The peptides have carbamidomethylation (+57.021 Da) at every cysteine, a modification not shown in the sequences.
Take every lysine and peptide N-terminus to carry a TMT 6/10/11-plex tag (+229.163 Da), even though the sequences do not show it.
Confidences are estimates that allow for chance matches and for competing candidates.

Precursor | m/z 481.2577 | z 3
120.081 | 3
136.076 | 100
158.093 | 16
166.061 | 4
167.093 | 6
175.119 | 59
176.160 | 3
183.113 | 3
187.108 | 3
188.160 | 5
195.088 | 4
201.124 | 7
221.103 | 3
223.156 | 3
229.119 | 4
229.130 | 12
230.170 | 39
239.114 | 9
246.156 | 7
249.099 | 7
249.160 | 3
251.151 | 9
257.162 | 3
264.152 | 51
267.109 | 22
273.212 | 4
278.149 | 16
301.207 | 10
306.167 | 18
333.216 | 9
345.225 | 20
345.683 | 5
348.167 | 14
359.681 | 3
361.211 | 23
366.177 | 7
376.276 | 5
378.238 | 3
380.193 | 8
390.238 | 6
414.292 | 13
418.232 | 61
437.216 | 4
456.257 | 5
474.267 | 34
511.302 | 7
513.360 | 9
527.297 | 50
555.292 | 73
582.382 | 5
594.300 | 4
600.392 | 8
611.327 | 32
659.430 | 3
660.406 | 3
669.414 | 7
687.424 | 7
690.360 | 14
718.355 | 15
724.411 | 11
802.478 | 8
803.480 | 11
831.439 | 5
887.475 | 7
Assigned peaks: 136.076 is Y immonium, 158.093 is y1-NH3+, 167.093 is internal GH-CO, 175.119 is y1+, 195.088 is internal GH, 201.124 is internal EV-CO, 223.156 is internal LH-CO, 229.119 is internal EV, 229.130 is y2-NH3+, 230.170 is whole tag, 239.114 is internal HE-CO, 246.156 is y2+, 249.099 is internal HE-H2O, 251.151 is internal LH, 267.109 is internal HE, 278.149 is b3++, 306.167 is y5++, 333.216 is a1+, 345.225 is y3+, 348.167 is internal HEV-H2O, 359.681 is b4++, 361.211 is b1+, 366.177 is internal HEV, 380.193 is internal LHE, 390.238 is a2+, 418.232 is b2+, 437.216 is internal HEVA, 456.257 is y4-H2O+, 474.267 is y4+, 527.297 is a3+, 555.292 is b3+, 594.300 is y5-NH3+, 611.327 is y5+, 690.360 is a4+, 718.355 is b4+, 724.411 is y6+, 831.439 is b5+, 887.475 is y7+
Suggested sequence: MGHYLHEVAR - firm, 99%
Modified residues: only the fixed ones
Monoisotopic mass: 1440.7499 Da
Precursor mass error: +1.0 ppm
Explained intensity: 80%
Bonds covered: 9 of 9
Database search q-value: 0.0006
Source protein: Albumin (Alb, P07724)
Protein positions: 159-168
Precursor neutral mass: 1440.751 Da
Cleavage: one end was not made by the enzyme
Order not shown by the fragments: none

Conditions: Taxonomy: Mus musculus. Conditions of this sample: material: liver. The protein sample was treated with trypsin for digestion. Spectra were acquired on Q Exactive HF.